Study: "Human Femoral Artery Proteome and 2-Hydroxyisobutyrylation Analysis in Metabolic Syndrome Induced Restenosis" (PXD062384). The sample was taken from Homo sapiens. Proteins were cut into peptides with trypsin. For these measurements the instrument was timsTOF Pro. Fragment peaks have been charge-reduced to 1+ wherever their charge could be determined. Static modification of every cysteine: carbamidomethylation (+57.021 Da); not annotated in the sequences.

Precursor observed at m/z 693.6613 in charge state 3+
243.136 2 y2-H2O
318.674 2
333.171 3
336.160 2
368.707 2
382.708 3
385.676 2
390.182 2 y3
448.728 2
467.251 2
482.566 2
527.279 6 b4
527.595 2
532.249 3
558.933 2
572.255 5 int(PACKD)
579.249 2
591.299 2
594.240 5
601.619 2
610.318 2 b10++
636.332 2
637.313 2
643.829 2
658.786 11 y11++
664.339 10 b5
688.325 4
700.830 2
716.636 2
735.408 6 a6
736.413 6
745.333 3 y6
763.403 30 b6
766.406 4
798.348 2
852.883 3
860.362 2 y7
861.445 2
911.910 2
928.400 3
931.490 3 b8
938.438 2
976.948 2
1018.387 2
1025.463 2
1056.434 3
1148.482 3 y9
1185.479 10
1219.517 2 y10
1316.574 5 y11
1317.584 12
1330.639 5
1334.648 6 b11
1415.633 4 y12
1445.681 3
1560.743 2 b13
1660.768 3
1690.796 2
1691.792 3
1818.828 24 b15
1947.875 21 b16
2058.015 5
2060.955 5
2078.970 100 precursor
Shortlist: {"RPCLHVPACKDPEEEEL": "very strong"}
PTMs: only the fixed ones | Formula: C87H139N25O30S2 | Intensity explained: 65% | Bonds covered: 11 of 16 | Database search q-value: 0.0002 | Taxon: Homo sapiens | Precursor neutral mass: 2077.962 Da